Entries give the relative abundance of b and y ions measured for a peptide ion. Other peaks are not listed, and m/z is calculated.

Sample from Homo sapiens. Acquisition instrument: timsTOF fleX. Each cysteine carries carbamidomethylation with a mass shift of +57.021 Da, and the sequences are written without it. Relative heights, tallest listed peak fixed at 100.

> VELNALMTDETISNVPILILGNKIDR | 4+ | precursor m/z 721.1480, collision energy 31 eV
626.393 100 y11^2
640.366 82 b6
702.389 74 y6
776.464 94 y14^2
815.473 40 y7
872.455 62 b8
1041.641 53 y9

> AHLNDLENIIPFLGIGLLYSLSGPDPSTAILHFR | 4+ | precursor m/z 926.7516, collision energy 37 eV
551.257 42 b5
567.301 68 b10^2
655.846 99 y12^2
699.362 68 y13^2
774.414 88 b14^2
799.420 78 y15^2
857.499 53 y7
859.467 87 b16^2
880.952 54 y16^2
907.427 28 b8
916.009 100 b17^2
937.494 72 y17^2
1020.511 28 b9
1041.584 45 y9
1133.595 46 b10
1164.141 70 y22^2
1286.202 54 y24^2

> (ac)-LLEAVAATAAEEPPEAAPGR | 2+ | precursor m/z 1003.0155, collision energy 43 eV
568.334 50 b5
697.363 97 y7
811.456 55 b8
882.493 62 b9
923.458 22 y9
1123.538 100 y11
1194.575 49 y12
1437.697 10 y15

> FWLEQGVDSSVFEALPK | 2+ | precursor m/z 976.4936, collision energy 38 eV
334.155 85 b2
704.340 34 b5
860.430 88 b7
1092.557 100 y10
1376.706 14 y13

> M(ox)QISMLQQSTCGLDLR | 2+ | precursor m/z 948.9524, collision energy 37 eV
389.185 47 b3
573.336 90 y5
607.258 100 b5
848.400 55 b7
976.459 82 b8
1049.504 56 y9
1177.563 26 y10
1290.647 48 y11

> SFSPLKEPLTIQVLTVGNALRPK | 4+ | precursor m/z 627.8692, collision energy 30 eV
322.140 31 b3
478.288 13 y9^2
534.830 77 y10^2
584.364 87 y11^2
584.388 30 y5
648.393 69 y12^2
698.431 58 y6
704.935 83 y13^2
755.452 45 y7
755.459 65 y14^2
789.414 31 b7
854.521 62 y8
860.528 100 y16^2
955.568 61 y9
1068.652 39 y10
1100.599 42 b10

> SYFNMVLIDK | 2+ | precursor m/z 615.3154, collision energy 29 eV
262.140 45 y2
375.224 45 y3
398.171 34 b3
488.308 100 y4
512.214 37 b4
587.376 44 y5
643.254 34 b5
718.417 98 y6
742.323 39 b6
832.460 69 y7
855.407 32 b7
968.491 26 b8
979.528 67 y8
1083.518 6 b9
1142.591 29 y9

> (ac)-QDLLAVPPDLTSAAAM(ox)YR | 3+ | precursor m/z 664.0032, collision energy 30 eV
556.255 69 y4
557.763 91 y10^2
654.816 100 y12^2
698.329 52 y6
796.411 70 y15^2
876.483 20 b8
991.509 35 b9
999.493 55 y9

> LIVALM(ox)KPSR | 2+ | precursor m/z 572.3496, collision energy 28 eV
326.244 78 b3
359.204 51 y3
397.281 70 b4
487.299 100 y4
510.365 57 b5
634.334 61 y5
657.400 59 b6
747.418 67 y6
785.495 51 b7
818.455 88 y7
917.524 94 y8

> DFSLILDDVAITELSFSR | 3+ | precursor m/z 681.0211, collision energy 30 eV
263.103 39 b2
350.135 59 b3
409.219 39 y3
420.217 62 y7^2
463.219 66 b4
496.251 39 y4
576.303 58 b5
609.336 29 y5
689.387 50 b6
738.378 72 y6
789.922 59 y14^2
839.426 100 y7
846.464 44 y15^2
919.441 44 b8
952.510 43 y8
1018.509 40 b9
1023.547 21 y9
1089.546 9 b10
1352.669 22 y12